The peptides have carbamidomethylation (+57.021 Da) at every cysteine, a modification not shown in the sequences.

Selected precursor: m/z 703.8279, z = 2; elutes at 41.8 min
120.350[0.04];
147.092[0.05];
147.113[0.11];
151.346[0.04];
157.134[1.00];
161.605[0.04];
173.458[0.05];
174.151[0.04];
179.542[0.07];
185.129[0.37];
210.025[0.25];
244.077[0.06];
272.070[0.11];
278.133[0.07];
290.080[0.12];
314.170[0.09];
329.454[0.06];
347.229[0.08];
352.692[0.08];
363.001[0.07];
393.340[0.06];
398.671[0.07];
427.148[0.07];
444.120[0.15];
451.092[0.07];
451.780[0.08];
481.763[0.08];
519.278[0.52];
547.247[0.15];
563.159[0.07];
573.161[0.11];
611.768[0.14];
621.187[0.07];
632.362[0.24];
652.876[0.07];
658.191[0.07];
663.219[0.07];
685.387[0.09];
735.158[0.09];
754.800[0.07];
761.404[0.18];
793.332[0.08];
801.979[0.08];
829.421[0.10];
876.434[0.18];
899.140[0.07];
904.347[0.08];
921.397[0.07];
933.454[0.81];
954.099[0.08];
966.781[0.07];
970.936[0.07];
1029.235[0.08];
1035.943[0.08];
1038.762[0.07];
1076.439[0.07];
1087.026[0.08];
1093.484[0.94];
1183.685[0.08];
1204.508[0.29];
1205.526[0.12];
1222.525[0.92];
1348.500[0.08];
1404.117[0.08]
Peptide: AIECGDELGDTVK 0.99
Mods: only the fixed ones
Formula: C57H95N15O24S
Theoretical neutral mass: 1405.6395 Da
Precursor mass error: +1.2 ppm
Share of listed intensity explained: 63%
Bond coverage: 9 of 12
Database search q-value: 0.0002
Residues whose order the peaks leave open: A1-I2, G9-D10, T11-V12
Fragment annotation:
mz,ion
147.11,y1
157.13,a2
185.13,b2
272.07,int. EC-18
290.08,int. EC
314.17,b3
347.23,y3
519.28,y5
547.25,y10(2+)
611.77,y11(2+)
632.36,y6
761.40,y7
876.43,y8
933.45,y9
1093.48,y10
1204.51,y11-18
1222.53,y11

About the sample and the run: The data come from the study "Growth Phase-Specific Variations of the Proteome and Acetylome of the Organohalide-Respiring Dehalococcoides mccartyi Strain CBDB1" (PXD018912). The sample originates from Dehalococcoides mccartyi CBDB1. Urea lysis with freeze/thaw and sonication, DTT/IAA, trypsin digestion, C18 desalting; acetyl-lysine peptides enriched with PTMScan antibody beads; nanoLC C18 100 min gradient, Orbitrap Fusion or Q Exactive HF, HCD data-dependent acquisition. The sample: strain: CBDB1; material: cells; medium: carbonate-buffered synthetic medium with acetate, hydrogen and 1,2,3-trichlorobenzene. Protease used: trypsin.